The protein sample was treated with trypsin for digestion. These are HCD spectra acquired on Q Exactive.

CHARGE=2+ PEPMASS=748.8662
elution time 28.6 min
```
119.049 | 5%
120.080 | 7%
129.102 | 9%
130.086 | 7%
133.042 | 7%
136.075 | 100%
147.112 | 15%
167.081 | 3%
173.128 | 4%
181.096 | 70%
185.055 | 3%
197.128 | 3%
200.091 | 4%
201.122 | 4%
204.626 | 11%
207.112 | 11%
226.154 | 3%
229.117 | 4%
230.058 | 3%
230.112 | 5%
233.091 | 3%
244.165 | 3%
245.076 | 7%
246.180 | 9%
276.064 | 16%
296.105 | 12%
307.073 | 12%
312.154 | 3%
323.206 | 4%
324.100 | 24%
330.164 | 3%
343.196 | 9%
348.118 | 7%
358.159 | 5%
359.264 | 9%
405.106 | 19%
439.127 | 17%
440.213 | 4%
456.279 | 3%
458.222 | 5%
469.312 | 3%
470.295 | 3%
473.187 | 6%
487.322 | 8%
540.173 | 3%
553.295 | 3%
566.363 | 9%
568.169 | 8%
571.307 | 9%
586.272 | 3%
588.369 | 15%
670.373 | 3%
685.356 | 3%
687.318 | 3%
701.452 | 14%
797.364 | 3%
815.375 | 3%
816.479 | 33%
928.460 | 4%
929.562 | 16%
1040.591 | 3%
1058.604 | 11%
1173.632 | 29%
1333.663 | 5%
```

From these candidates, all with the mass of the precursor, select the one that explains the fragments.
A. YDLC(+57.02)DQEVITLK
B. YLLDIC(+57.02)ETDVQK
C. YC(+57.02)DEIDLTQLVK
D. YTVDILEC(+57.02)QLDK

Best fit: C

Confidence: 0.99
Fragment annotation: 147.112 [y1], 246.180 [y2], 359.264 [y3], 487.322 [y4], 588.369 [y5], 701.452 [y6], 816.479 [y7], 929.562 [y8], 1058.604 [y9], 1173.632 [y10], 1333.663 [y11], 324.100 [b2], 439.127 [b3], 568.169 [b4], 129.102 [y1-H2O], 130.086 [y1-NH3], 469.312 [y4-H2O], 470.295 [y4-NH3], 456.279 [y8-H2O^2+], 1040.591 [y9-H2O], 296.105 [a2], 540.173 [a4], 201.122 [int. ID-CO], 229.117 [int. ID], 230.112 [int. TQ], 245.076 [int. DE], 276.064 [int. C(+57.02)D], 312.154 [int. DLT-H2O], 330.164 [int. DLT], 343.196 [int. LTQ], 358.159 [int. DEI], 405.106 [int. C(+57.02)DE], 458.222 [int. DLTQ], 473.187 [int. DEID], 133.042 [imm(C(cam))], 136.075 [imm(Y)]